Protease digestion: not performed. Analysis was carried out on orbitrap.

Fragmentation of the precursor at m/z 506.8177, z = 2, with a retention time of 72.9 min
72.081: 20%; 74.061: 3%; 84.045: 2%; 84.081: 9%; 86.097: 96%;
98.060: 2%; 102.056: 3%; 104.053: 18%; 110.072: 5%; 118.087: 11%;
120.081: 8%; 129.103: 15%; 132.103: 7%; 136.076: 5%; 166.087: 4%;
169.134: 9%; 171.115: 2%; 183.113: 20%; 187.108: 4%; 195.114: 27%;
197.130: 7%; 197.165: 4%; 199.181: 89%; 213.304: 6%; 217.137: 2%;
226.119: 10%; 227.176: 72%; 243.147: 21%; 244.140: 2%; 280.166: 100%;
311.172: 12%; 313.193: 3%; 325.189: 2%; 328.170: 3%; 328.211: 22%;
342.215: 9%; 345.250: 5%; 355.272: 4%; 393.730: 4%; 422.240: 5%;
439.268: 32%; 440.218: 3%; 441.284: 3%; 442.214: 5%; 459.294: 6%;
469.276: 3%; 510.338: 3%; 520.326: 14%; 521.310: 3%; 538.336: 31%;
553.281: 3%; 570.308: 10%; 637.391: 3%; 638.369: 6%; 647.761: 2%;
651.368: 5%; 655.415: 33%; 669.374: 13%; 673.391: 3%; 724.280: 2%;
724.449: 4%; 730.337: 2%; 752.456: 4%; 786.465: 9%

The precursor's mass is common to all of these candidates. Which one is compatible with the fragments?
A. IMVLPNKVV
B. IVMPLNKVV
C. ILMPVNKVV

Final answer: C, ILMPVNKVV.

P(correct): 98%
Annotation:
- Imm-V, 72.081
- Imm-K-NH3, 84.081
- Imm-L/I, 86.097
- Imm-M, 104.053
- y1, 118.087
- internal PV-CO, 169.134
- internal PV, 197.130
- a2, 199.181
- b2, 227.176
- internal NK, 243.147
- internal PVN, 311.172
- internal MPV, 328.170
- y6^2+, 328.211
- internal VNK, 342.215
- y3, 345.250
- y7^2+, 393.730
- b8-H2O^2+, 439.268
- y4-H2O, 441.284
- internal MPVN, 442.214
- y4, 459.294
- internal PVNKV, 538.336
- y6, 655.415